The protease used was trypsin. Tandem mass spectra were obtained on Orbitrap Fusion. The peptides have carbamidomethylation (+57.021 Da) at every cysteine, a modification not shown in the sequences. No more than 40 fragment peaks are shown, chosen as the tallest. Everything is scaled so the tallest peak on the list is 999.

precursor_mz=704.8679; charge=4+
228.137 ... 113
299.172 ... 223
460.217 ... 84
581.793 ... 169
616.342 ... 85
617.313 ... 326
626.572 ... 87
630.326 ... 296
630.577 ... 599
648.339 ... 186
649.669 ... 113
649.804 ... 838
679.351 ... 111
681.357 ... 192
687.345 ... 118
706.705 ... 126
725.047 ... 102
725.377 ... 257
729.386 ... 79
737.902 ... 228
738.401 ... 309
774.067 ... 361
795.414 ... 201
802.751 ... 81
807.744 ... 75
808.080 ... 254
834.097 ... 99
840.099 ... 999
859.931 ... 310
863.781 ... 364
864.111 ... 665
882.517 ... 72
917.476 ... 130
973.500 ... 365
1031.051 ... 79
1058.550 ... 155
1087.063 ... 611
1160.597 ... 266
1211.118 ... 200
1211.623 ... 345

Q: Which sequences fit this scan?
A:
  NIAPTFGGINLEDIKAPESFEIERR (0.99)

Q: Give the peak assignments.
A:
ion	m/z
y22+++	840.099
y23+++ 13C	864.111
y19++	1087.063
y22++++ 13C	630.577
y16++	973.500
y23+++	863.781
y20+++	774.067
y21++ 13C	1211.623
y10++	617.313
y14++	859.931
y12++ 13C	738.401
y22++++	630.326
y20++	1160.597
y19+++ 13C	725.377
y12++	737.902
b3	299.172
y13++	795.414
y21++	1211.118
y11++	681.357
y9++	581.793
y18++	1058.550
b2	228.137
y19+++	725.047
int(PTFGG)	460.217
y12-NH3++	729.386
y21+++	807.744